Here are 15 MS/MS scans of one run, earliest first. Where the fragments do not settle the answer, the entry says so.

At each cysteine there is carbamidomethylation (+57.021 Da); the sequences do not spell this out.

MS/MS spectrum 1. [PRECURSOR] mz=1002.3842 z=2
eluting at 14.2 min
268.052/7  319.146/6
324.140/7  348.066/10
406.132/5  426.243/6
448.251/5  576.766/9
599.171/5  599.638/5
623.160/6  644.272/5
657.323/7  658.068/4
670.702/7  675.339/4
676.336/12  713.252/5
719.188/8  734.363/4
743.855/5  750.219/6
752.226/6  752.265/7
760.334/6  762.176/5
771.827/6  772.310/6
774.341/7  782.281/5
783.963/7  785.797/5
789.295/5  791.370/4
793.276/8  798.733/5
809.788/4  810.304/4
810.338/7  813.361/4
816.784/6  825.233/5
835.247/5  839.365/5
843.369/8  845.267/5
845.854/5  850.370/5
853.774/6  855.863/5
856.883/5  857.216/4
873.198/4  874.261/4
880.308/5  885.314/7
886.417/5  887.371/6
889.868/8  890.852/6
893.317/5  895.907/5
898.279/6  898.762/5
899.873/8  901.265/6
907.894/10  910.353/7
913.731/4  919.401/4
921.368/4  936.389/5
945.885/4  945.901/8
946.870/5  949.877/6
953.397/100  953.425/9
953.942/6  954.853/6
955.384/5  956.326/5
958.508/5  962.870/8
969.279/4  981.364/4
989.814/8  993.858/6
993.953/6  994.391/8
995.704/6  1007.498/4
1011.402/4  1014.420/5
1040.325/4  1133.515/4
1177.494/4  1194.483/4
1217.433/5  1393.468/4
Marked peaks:
ion	m/z
y6	675.34
y8 +ED	919.40
y10 +EE	1177.49
b7	956.33
y6-H2O	657.32
parent-H3PO4 2+	953.40
parent-NH3 2+	993.86
What it could be: {"DRICS(+79.97)DEEEDEEKGGR": "90%"}

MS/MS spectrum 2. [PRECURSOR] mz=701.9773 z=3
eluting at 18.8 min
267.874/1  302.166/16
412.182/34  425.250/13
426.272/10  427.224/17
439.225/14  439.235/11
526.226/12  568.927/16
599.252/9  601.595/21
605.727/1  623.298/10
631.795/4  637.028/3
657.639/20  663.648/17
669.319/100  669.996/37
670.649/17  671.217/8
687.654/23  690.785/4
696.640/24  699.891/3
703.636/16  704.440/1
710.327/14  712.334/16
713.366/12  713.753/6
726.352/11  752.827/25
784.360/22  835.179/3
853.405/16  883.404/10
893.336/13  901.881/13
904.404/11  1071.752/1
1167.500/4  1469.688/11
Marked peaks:
ion	m/z
y3 +LHR	425.25
y6 +ADD	726.35
y7 +S(+79.97)	893.34
y14 2+	901.88
b3 +TSI	302.17
b4 +H	439.23
b5 +C	599.25
b6 +L	712.33
y13-H3PO4 2+	784.36
parent-H3PO4 3+	669.32
What it could be: {"TSIHCLKQENS(+79.97)ADDLHR": "90%"}

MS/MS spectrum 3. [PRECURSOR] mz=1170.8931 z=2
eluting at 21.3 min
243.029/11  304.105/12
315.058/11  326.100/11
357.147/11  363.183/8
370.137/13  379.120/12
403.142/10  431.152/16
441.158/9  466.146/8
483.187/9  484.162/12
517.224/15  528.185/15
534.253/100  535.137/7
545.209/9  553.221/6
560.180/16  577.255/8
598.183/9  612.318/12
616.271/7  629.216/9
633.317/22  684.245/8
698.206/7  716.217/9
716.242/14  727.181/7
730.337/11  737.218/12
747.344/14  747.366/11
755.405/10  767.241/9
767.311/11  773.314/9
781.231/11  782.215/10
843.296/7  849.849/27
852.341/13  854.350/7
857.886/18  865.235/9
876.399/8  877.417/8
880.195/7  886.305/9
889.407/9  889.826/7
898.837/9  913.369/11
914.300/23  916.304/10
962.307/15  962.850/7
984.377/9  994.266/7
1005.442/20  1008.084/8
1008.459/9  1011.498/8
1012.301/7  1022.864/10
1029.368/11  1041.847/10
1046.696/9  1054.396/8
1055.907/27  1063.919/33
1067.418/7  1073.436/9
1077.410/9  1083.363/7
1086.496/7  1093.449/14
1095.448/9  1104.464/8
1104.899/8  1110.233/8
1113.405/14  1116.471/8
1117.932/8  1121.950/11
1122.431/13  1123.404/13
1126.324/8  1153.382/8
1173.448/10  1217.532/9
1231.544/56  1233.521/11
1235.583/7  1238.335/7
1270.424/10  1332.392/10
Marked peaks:
ion	m/z
y3 +DTK	363.18
y5 +GN	534.25
y6 +V	633.32
y7 +N	747.37
y8 +E	876.40
y9 +E	1005.44
y11 +PE	1231.54
y11 2+	616.27
y19 2+	1113.41
b5	560.18
b6 +S(+79.97)	727.18
b9 +SS(+79.97)E	1110.23
y5-NH3	517.22
y7-NH3	730.34
y10-H2O	1116.47
b6-H3PO4	629.22
b7-H3PO4	716.24
What it could be: {"DDAEES(+79.97)SS(+79.97)EPEEENVGNDTK": "40%", "DDAEES(+79.97)S(+79.97)SEPEEENVGNDTK": "35%", "DDAEESS(+79.97)S(+79.97)EPEEENVGNDTK": "25%"}
Same sequence; the site is what is uncertain.

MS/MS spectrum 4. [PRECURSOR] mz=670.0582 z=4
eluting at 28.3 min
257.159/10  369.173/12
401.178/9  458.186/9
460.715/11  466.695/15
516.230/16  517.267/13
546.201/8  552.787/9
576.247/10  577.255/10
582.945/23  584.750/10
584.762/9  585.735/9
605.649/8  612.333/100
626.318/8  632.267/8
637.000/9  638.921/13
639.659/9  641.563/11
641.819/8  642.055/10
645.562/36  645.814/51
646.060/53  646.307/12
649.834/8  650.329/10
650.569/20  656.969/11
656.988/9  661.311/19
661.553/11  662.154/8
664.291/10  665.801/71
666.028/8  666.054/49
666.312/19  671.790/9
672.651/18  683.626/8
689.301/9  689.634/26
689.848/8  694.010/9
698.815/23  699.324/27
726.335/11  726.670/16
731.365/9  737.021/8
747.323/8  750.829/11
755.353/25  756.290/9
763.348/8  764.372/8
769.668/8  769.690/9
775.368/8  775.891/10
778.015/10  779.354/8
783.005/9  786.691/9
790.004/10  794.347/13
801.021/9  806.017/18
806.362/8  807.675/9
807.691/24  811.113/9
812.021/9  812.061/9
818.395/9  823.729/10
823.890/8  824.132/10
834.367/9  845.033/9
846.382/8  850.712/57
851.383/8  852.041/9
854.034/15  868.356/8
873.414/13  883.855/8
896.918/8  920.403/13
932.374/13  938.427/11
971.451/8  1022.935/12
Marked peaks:
ion	m/z
y6	612.33
y12 2+	698.82
y13 2+ +L	755.35
y14 2+ +H	823.89
y15 2+ +V	873.41
y18 3+ +YHM	726.34
y20 3+ +DE	807.69
b2 +KQ	257.16
b5 +DEY	664.29
b6 2+ +H	401.18
b7 +M	932.37
b7 2+	466.70
b8 2+ +V	516.23
b9 2+ +H	584.76
b16 3+	689.30
b19 3+ +PPS	783.01
b20 3+ +S	812.02
y12-H3PO4 2+	649.83
b7-NH3 2+	458.19
b9-NH3 2+	576.25
parent-H3PO4 4+	645.56
parent-NH3 4+	665.80
internal PPSS	369.17
parent-H3PO4 4+ isotope	645.81
parent-H3PO4 4+ 2nd isotope	646.06
parent-H3PO4 4+ 3rd isotope	646.31
y12-H3PO4 2+ isotope	650.33
parent-NH3 4+ isotope	666.05
y18 3+ isotope	726.67
What it could be: {"KQDEYHMVHLVCTSRT(+79.97)PPSSPK": "45%", "KQDEYHMVHLVCTS(+79.97)RTPPSSPK": "35%", "KQDEYHMVHLVCT(+79.97)SRTPPSSPK": "15%"}
Same sequence; the site is what is uncertain.

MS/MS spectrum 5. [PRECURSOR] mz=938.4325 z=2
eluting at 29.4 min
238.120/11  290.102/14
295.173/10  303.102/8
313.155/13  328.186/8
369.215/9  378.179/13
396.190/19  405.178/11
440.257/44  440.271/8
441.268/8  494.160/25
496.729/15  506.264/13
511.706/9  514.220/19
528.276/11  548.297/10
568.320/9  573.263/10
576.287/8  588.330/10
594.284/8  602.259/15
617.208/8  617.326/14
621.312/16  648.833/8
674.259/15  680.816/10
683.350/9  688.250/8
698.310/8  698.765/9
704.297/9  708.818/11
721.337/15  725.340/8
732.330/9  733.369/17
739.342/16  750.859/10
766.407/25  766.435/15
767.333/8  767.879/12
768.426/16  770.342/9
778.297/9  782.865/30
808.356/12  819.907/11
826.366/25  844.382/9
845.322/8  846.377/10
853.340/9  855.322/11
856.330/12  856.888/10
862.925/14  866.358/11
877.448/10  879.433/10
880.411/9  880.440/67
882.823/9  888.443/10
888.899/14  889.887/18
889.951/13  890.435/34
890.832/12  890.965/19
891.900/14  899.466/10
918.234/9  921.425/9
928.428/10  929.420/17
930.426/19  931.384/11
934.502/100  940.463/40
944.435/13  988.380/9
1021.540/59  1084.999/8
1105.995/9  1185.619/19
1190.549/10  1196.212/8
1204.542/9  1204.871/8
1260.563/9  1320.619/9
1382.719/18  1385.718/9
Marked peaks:
ion	m/z
y4	440.26
y5 +Q	568.32
y7 +PT	766.41
y9 +PA	934.50
y10 +S	1021.54
y13 +PTY	1382.72
b4	313.16
b5 +T(+79.97)	494.16
b8 +PTY	855.32
y13-NH3 2+	683.35
y14-H3PO4 2+	733.37
b5-H3PO4	396.19
b7-H3PO4	594.28
b7-H2O	674.26
b9-H3PO4	844.38
parent-H2O 2+	929.42
b8 isotope	856.33
What it could be: {"GPAST(+79.97)PTYSPAPTQPAPR": "85%", "something unlisted": "15%"}

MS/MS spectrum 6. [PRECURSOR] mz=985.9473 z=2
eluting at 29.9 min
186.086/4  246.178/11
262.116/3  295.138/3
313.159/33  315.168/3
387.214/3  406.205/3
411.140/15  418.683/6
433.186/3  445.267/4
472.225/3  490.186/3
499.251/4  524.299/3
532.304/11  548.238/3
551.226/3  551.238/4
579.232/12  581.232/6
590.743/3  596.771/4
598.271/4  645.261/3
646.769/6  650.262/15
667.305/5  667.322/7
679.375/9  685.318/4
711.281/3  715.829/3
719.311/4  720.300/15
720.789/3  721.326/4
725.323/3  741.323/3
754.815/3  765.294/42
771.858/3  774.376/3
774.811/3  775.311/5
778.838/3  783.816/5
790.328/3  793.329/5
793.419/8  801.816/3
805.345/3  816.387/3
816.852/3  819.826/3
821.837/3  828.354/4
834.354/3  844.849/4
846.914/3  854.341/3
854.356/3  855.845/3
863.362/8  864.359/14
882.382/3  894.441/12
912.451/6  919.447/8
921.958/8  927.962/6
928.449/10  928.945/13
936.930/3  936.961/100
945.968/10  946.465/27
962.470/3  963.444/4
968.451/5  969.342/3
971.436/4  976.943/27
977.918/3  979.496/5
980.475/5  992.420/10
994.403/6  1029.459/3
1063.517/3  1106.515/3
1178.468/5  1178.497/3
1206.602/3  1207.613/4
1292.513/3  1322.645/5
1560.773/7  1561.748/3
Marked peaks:
ion	m/z
y2 +VK	246.18
y6	532.30
y7 +F	679.38
y8 +N	793.42
y10 +GE	979.50
y12 +VQ	1206.60
y16	1560.77
b3 +RSS(+79.97)	411.14
b5 +PA	579.23
b6 +A	650.26
b7 +D	765.29
b8 +V	864.36
b9 +Q	992.42
b11 +GE	1178.50
b12 +N	1292.51
b12 2+	646.77
b13 2+ +F	720.30
b17 2+	863.36
y10-NH3	962.47
b3-H3PO4	313.16
b4-H2O	490.19
b7-H3PO4	667.32
b9-H3PO4	894.44
b11-NH3 2+	581.23
b14-H2O 2+	754.82
b15-NH3 2+	783.82
b17-H2O 2+	854.36
parent-H3PO4 2+	936.96
parent-H2O 2+	976.94
internal QG	186.09
internal NF	262.12
y12 isotope	1207.61
What it could be: {"RSS(+79.97)PAADVQGENFSGAAVK": "90%", "RS(+79.97)SPAADVQGENFSGAAVK": "10%"}
Same sequence; the site is what is uncertain.

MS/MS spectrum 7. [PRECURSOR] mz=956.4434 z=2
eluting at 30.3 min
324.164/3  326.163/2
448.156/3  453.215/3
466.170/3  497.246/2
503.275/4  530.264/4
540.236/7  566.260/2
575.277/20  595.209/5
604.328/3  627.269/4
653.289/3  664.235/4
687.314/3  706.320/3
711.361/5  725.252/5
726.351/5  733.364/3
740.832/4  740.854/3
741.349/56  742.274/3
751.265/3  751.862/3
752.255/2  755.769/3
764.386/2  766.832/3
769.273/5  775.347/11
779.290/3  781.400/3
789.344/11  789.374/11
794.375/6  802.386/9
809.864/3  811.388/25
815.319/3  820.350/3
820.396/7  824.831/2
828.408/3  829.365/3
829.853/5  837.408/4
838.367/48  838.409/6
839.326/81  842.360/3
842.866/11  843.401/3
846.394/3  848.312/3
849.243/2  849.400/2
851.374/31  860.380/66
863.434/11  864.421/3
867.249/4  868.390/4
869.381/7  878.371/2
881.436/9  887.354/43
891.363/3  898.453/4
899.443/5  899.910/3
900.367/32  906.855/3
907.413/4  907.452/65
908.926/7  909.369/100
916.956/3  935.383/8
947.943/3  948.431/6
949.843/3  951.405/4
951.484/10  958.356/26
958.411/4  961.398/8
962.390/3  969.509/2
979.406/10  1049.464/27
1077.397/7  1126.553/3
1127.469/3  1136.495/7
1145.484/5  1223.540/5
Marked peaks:
ion	m/z
y5	503.28
y6 +T	604.33
y7 +E	733.36
b5	530.26
b7 +PN	741.35
b8 +S	828.41
y15-H3PO4 2+	764.39
y16-H2O 2+	868.39
b16-H2O 2+	809.86
parent-H3PO4 2+	907.45
parent-NH3 2+	947.94
What it could be: {"ASQSRPNSS(+79.97)ALETLGGEK": "80%", "ASQSRPNS(+79.97)SALETLGGEK": "10%"}
Same sequence; the site is what is uncertain.

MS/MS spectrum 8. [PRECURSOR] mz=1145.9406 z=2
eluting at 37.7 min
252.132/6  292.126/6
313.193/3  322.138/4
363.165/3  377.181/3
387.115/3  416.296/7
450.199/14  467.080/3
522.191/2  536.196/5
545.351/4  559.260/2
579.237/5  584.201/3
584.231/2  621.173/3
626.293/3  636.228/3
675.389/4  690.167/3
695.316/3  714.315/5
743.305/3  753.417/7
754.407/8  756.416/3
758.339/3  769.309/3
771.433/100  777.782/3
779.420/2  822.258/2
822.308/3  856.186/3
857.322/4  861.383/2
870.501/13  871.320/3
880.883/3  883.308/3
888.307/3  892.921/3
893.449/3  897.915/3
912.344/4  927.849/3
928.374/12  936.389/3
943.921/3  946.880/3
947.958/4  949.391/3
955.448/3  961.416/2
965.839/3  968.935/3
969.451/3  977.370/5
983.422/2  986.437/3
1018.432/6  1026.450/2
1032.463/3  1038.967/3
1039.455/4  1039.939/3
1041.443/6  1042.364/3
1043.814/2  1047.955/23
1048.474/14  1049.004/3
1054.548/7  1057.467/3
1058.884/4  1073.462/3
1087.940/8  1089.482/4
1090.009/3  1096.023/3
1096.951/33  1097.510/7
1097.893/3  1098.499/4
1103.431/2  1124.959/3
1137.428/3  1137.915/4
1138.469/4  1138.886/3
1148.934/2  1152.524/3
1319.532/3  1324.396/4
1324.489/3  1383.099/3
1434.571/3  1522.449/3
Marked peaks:
ion	m/z
y3 +LKR	416.30
y6 +PEE	771.43
y7 +V	870.50
y9 +S(+79.97)D	1152.52
b3 +SAY	322.14
b4 +Q	450.20
b5 +E	579.24
b7 +YD	857.32
b17 2+	1058.88
y6-H2O	753.42
y6-NH3	754.41
y9-H3PO4	1054.55
y14-H2O 2+	912.34
y15-H3PO4 2+	936.39
parent-H3PO4 2+	1096.95
parent-NH3 2+	1137.43
internal YQ	292.13
internal AYQ	363.17
internal QEYD	536.20
internal YQEY	584.23
What it could be: {"SAYQEYDS(+79.97)DS(+79.97)DVPEELKR": "60%", "SAYQEY(+79.97)DSDS(+79.97)DVPEELKR": "40%"}
Same sequence; the site is what is uncertain.

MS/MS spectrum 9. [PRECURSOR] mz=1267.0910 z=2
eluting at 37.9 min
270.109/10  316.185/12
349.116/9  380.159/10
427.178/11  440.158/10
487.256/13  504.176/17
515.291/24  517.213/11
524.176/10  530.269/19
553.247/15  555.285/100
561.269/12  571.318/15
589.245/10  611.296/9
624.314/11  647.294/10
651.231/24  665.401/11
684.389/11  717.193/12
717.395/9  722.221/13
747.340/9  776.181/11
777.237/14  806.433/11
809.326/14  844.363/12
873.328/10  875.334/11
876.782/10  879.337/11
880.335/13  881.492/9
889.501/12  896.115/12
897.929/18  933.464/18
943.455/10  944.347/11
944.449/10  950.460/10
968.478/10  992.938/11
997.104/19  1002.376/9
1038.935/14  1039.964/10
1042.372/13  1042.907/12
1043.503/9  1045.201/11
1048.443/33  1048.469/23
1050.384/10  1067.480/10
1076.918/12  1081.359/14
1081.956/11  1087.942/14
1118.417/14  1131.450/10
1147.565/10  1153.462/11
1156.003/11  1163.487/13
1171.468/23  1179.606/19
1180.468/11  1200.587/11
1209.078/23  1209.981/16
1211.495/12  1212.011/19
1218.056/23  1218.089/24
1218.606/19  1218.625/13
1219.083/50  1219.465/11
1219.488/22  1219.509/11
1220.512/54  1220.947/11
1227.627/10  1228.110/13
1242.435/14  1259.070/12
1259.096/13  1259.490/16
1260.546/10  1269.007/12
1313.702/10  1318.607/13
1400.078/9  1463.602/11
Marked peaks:
ion	m/z
y5	555.29
y7 +SS(+79.97)	809.33
y10 +PAA	1048.44
y11 +D	1163.49
y12 +G	1220.51
b4	530.27
b8	943.46
b11 +GSL	1200.59
b12 +L	1313.70
y6-H3PO4	624.31
y10-H3PO4	950.46
b18-NH3 2+	897.93
parent-H3PO4 2+	1218.09
internal GDP	270.11
What it could be: {"KLCQPQSTGSLLGDPAASS(+79.97)PPGER": "85%", "something unlisted": "15%"}

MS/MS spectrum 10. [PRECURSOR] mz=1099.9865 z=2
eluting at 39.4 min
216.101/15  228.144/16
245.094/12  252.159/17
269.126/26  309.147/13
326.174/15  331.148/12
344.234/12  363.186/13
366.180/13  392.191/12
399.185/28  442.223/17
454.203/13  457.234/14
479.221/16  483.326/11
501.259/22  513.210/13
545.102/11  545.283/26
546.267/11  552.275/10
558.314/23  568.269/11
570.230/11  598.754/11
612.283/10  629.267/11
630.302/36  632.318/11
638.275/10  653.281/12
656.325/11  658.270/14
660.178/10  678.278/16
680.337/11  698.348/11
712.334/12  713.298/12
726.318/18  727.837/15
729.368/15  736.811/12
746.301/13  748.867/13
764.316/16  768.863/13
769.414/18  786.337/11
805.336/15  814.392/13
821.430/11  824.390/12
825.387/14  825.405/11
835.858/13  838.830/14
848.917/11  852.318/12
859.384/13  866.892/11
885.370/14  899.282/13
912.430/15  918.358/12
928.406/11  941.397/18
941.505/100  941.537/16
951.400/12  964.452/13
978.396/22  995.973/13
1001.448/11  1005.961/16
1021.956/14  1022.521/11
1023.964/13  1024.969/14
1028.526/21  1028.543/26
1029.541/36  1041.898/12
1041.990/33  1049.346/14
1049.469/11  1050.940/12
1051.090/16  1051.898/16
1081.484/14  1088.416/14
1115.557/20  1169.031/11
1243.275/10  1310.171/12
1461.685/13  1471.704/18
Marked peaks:
ion	m/z
y5	558.31
y9	941.51
y10 +S	1028.54
y11 +S	1115.56
b4	399.19
y4-NH3	442.22
b8-H3PO4	713.30
What it could be: {"(-17.03)-QISSS(+79.97)STGCLSSPNATVQSPK": "30%", "(-17.03)-QISSSS(+79.97)TGCLSSPNATVQSPK": "30%", "(-17.03)-QISSSST(+79.97)GCLSSPNATVQSPK": "20%", "something unlisted": "20%"}
Same sequence; the site is what is uncertain.

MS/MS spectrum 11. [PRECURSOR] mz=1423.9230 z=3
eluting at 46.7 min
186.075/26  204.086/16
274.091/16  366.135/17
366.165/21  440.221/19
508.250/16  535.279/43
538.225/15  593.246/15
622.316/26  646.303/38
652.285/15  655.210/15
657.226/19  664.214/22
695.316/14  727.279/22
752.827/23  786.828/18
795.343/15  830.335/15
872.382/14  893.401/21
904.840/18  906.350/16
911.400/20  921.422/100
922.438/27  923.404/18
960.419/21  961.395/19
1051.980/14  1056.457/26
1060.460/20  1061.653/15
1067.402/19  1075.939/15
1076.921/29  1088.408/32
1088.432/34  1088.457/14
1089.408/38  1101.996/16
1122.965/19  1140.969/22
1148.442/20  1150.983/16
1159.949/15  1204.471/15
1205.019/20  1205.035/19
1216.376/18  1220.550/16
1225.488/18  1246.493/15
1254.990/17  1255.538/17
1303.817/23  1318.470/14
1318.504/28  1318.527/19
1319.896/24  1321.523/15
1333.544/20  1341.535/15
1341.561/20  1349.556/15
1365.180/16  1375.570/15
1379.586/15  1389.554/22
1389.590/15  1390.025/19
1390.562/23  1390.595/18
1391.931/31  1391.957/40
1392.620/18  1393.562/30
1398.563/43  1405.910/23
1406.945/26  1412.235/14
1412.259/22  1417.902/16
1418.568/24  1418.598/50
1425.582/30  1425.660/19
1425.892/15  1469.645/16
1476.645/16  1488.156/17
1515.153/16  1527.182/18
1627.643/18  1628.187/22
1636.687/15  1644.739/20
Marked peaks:
ion	m/z
y5	535.28
y6 +S	622.32
y9 +PDS	921.42
y10 +S(+79.97)	1088.43
y12 +TE	1318.53
y13 +A	1389.55
y15 2+ +SL	795.34
y20 2+	1075.94
y22 2+ +EQ	1204.47
y23 2+ +T	1254.99
y25 2+ +TW	1398.56
b8	911.40
b19 2+	1060.46
b27 2+	1476.65
b28 2+ +T	1527.18
y12-H3PO4	1220.55
y13-H3PO4 2+	646.30
y15-NH3 2+	786.83
y20-NH3 2+	1067.40
y23-NH3 2+	1246.49
y25-H3PO4 2+	1349.56
y26-NH3 2+	1418.57
b8-H2O	893.40
b16-H2O 2+	872.38
b17-NH3 2+	923.40
b25-H2O 2+	1375.57
parent-H2O 3+	1417.90
y13 isotope	1390.56
What it could be: {"DTDTLVHEAGSQYGTWTEQCQSGESLATES(+79.97)PDSSATSTR": "90%"}

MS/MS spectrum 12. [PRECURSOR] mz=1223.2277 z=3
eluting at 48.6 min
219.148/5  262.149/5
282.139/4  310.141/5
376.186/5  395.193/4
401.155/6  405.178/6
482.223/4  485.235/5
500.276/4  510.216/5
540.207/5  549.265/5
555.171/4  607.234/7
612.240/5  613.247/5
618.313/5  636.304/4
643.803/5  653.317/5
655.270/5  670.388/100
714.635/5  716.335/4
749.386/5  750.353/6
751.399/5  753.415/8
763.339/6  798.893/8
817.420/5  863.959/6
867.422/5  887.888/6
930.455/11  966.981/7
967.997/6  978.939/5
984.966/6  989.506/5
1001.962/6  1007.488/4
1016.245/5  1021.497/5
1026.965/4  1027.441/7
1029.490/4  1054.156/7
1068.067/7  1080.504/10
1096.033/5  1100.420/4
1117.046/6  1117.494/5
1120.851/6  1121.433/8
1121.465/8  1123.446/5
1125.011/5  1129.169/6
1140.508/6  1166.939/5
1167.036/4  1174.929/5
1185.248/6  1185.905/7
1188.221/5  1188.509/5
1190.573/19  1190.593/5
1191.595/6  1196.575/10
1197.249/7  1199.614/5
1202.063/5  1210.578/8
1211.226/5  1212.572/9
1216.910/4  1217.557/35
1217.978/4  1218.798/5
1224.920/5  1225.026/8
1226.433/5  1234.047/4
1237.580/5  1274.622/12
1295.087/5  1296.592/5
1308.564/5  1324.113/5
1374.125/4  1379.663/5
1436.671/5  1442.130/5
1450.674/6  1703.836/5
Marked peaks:
ion	m/z
y2 +SR	262.15
y6	670.39
y10	1080.50
y17 2+	930.46
b3 +(-17.03)-QPT	310.14
b5 +AE	510.22
b12	1121.47
y7-H3PO4	753.42
y12-H2O 2+	643.80
y19-H2O 2+	1007.49
b23-NH3 2+	1117.49
b30-H3PO4 2+	1450.67
a5	482.22
parent-H3PO4 3+	1190.57
parent-NH3 3+	1217.56
What it could be: {"(-17.03)-QPTAEGSGSDAHSVESLTAQNLSLHSGTAT(+79.97)PPLTSR": "45%", "something unlisted": "55%"}

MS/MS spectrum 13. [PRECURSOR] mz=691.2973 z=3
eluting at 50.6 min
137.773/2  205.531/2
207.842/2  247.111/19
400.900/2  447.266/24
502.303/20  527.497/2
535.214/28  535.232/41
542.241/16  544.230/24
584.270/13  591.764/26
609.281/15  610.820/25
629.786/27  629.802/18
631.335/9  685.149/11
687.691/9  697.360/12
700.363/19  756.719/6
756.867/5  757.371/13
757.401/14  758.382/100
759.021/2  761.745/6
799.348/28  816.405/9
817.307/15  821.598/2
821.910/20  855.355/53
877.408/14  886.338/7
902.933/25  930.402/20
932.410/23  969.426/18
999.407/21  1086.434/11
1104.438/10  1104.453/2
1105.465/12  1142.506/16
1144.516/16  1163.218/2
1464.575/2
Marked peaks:
ion	m/z
y4	502.30
y5 +E	631.34
y7 +GS(+79.97)	855.36
y10 +SSL	1142.51
b7	817.31
b8 +L	930.40
b10 +SS	1104.45
b11 2+ +L	609.28
y6-H3PO4	700.36
y7-H3PO4	757.37
b9-H2O	999.41
b10-H2O	1086.43
What it could be: {"FGHPCSMLSSLGS(+79.97)EVVER": "90%"}

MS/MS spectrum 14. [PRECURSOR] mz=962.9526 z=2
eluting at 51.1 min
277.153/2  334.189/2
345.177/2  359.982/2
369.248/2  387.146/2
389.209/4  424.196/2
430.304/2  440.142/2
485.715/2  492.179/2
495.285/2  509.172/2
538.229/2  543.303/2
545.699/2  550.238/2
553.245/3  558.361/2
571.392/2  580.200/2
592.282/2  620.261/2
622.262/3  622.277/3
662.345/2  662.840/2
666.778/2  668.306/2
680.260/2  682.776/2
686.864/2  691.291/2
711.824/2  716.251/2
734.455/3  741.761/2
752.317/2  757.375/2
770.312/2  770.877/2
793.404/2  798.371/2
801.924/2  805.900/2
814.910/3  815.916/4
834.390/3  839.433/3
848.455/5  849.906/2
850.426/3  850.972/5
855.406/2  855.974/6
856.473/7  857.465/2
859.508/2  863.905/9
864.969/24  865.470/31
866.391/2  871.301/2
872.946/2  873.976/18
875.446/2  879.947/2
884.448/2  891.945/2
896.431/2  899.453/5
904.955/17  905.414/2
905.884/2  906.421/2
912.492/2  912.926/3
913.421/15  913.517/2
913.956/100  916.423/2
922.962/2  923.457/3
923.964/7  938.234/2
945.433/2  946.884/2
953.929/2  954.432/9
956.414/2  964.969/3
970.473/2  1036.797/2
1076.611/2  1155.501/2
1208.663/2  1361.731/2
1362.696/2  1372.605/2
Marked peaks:
ion	m/z
y5	571.39
y6 +Y	734.46
y9 +DNL	1076.61
b4	553.25
y14-H3PO4 2+	849.91
b5-H3PO4	622.28
parent-H3PO4 2+	913.96
parent-H2O 2+	953.93
parent-NH3 2+	954.43
What it could be: {"KRTS(+79.97)S(+79.97)EDNLYLAVLR": "50%", "KRT(+79.97)SS(+79.97)EDNLYLAVLR": "30%", "KRT(+79.97)S(+79.97)SEDNLYLAVLR": "10%"}
Same sequence; the site is what is uncertain.

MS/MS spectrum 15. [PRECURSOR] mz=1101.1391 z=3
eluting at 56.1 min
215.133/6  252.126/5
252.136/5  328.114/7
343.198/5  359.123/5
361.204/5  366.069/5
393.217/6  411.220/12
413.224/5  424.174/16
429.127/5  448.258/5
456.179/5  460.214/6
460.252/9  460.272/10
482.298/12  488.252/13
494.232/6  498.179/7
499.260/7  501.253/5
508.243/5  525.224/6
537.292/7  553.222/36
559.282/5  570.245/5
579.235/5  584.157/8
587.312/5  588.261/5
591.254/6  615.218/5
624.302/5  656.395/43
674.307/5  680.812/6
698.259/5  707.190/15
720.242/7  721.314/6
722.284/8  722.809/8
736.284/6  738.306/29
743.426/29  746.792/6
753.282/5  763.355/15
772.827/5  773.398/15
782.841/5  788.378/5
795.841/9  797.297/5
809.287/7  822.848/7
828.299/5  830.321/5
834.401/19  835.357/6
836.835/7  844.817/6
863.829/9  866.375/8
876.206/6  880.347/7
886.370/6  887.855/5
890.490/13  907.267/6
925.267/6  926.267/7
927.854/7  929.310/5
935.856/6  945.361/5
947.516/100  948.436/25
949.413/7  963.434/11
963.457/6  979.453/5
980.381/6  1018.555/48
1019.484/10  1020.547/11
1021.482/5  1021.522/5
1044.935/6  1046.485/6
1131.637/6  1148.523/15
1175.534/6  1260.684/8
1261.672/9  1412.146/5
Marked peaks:
ion	m/z
y3 +DVK	361.20
y4 +V	460.27
y6 +PV	656.40
y7 +S	743.43
y8 +F	890.49
y9 +G	947.52
y10 +A	1018.56
y11 +L	1131.64
y12 +E	1260.68
b6	494.23
b8 +DE	738.31
b9 +P	835.36
b10 +L	948.44
b11 +A	1019.48
b12 +E	1148.52
y3-H2O	343.20
b7-H2O	591.25
internal EPLA	411.22
internal PPGGDE	553.22
What it could be: {"NAPPGGDEPLAETES(+79.97)ES(+79.97)EAELAGFSPVVDVK": "65%", "NAPPGGDEPLAET(+79.97)ESES(+79.97)EAELAGFSPVVDVK": "20%", "NAPPGGDEPLAET(+79.97)ES(+79.97)ESEAELAGFSPVVDVK": "15%"}
Same sequence; the site is what is uncertain.

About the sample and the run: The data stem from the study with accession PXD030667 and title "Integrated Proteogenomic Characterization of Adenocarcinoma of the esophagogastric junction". Sample origin: Homo sapiens. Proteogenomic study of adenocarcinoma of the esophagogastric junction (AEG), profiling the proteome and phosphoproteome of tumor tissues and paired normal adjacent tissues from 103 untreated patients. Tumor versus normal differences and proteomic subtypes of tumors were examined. For digestion, trypsin was used. The mass spectrometer was autoflex.